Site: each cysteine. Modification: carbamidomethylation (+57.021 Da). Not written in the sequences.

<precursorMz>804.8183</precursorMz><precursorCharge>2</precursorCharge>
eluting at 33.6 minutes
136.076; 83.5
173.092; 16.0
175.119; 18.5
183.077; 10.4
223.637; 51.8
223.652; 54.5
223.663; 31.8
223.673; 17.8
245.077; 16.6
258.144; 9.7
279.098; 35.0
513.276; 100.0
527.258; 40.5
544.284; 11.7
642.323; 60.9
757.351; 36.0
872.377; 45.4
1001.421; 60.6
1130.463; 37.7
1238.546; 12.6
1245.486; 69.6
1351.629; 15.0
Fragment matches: 136.08 is Imm-Y, 173.09 is a2, 175.12 is y1, 183.08 is b2-H2O, 245.08 is internal DE, 279.10 is internal YD, 513.28 is y5, 642.32 is y6, 757.35 is y7, 872.38 is y8, 1001.42 is y9, 1130.46 is y10, 1245.49 is y11
Candidate sequences:
- EAYDEEDDEPSGPR | 0.99
Modifications: none | Chemical formula: C65H93N17O31 | Monoisotopic mass: 1607.6223 Da | Explained intensity: 71% | Bond coverage: 8 of 13 | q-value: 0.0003 | From protein: DnaJ protein isogeny (KK1_004652, A0A151TYI2) | Protein's organism: Cajanus cajan | Observed mass: 1607.622 Da | Order not shown by the fragments: E1-Y3, P10-P13

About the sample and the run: Sample origin: Cajanus cajan. Proteolytic enzyme: trypsin. MS used: Q Exactive HF.